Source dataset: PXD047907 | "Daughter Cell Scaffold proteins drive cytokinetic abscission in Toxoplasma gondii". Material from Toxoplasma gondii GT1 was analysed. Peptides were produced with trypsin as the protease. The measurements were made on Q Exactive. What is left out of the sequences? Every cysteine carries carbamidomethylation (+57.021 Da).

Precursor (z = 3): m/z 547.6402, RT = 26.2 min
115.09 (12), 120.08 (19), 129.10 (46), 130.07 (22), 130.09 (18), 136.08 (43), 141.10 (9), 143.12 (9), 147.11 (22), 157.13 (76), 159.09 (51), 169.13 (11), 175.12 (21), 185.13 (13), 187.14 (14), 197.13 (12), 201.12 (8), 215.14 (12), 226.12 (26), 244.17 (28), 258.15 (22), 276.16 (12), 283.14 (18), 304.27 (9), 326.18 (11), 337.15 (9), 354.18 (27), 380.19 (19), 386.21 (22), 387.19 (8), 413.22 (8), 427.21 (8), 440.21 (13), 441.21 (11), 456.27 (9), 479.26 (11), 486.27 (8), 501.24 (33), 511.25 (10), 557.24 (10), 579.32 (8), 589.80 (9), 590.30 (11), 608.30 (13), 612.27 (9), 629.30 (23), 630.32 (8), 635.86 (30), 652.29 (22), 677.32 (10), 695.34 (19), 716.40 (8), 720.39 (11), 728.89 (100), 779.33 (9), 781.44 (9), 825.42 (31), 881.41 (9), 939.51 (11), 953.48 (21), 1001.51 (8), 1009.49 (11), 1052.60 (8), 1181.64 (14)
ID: AIWLRPKEEIEEK
Confidence: very strong
Monoisotopic mass: 1639.8934 Da
Error: +3.3 ppm
Matched intensity: 39%
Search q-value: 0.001
What each peak is: y(1) = 147.11 | y(2) = 276.16 | y(8) = 1001.51 | y(9)++ = 579.32 | y(10)++ = 635.86 | y(11)++ = 728.89 | b(2) = 185.13 | y(1)-H2O = 129.10 | y(1)-NH3 = 130.09 | y(2)-H2O = 258.15 | y(3)-H2O = 387.19 | y(5)-H2O = 629.30 | y(11)-NH3++ = 720.39 | a(2) = 157.13 | WLR internal = 456.27 | Imm-W = 159.09